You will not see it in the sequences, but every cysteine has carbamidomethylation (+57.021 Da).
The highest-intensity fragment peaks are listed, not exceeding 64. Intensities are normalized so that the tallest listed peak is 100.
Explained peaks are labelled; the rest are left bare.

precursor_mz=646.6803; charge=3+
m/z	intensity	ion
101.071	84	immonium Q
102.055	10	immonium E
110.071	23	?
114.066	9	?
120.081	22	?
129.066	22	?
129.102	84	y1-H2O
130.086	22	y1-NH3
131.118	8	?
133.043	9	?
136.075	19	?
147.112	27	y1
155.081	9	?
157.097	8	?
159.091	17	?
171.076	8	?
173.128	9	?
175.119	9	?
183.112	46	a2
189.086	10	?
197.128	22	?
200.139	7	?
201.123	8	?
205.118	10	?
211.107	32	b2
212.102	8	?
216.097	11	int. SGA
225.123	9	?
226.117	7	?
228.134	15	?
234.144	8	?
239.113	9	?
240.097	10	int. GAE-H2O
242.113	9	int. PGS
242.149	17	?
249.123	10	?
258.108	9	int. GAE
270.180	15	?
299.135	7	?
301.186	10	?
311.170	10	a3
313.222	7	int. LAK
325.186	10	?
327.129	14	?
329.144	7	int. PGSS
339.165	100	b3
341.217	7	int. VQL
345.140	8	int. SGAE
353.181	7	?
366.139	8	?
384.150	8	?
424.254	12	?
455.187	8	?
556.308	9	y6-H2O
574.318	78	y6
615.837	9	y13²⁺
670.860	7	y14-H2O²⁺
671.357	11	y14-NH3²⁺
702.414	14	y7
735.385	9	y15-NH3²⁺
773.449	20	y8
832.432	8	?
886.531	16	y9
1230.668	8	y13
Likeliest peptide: (-17.03)-QVQLQQSGAELAKPGSSVK
How sure: fairly confident
Lower-ranked matches: none
PTMs: cyclisation to pyroglutamate on the N-terminus; Formula: C83H140N24O29; Calculated mass: 1937.0218 Da; Intensity explained: 61%; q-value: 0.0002; Precursor neutral mass: 1937.019 Da; Stretches of unproven order: Q1-V2, L4-Q6, S7-E10, P14-V18

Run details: The sample analysed here came from Rattus norvegicus. Recorded for this sample: method: nanoLC-MS/MS, data-dependent acquisition, label-free. Proteins were cut into peptides with trypsin.